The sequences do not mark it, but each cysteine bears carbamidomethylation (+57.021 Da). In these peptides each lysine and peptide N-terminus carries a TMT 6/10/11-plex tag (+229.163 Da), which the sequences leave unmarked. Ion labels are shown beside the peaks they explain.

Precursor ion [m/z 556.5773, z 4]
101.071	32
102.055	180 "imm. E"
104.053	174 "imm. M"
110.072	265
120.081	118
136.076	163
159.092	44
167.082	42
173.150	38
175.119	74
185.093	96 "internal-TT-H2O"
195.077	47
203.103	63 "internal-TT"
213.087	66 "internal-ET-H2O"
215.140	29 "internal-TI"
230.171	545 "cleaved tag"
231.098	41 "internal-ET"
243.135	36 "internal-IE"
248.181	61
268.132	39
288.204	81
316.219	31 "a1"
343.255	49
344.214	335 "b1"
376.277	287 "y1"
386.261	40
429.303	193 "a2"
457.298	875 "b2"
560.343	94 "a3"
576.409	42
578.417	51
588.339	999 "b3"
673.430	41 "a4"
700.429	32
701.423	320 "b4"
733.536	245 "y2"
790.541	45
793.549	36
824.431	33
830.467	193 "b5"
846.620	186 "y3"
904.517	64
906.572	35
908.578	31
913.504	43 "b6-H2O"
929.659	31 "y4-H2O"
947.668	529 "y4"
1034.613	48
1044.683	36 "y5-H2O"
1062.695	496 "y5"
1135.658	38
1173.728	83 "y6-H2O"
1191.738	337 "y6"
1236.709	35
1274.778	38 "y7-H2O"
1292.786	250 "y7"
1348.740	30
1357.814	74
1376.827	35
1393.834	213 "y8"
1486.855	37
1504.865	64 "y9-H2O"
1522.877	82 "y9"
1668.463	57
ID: NLMIETTEDTIKK
Confidence: confident, 99%
Modifications: only the fixed ones
Calculated mass: 2222.2801 Da
Share of listed intensity explained: 80%
Bonds covered: 12 of 12
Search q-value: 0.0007
Source protein: RNA-binding protein 47 (RBM47, A0AV96)
Residues: 252-264
Taxon: Homo sapiens
Measured neutral mass: 2222.280 Da

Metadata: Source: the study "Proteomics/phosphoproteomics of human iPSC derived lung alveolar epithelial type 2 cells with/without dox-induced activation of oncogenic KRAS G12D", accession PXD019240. The biological material was derived from Homo sapiens. Experimental condition: strain: iPSC line with NKX2-1 GFP and SFTPC tdTomato reporters; material: iPSC-derived alveolar epithelial type 2 cells; genotype: doxycycline-inducible KRAS G12D in AAVS1; extract: whole proteome; tmt mix: doxycycline vs vehicle. Enzymatic digestion was performed using trypsin. Mass spectrometer used: Q Exactive HF-X. The software merged each recognised isotope cluster into one peak at charge 1.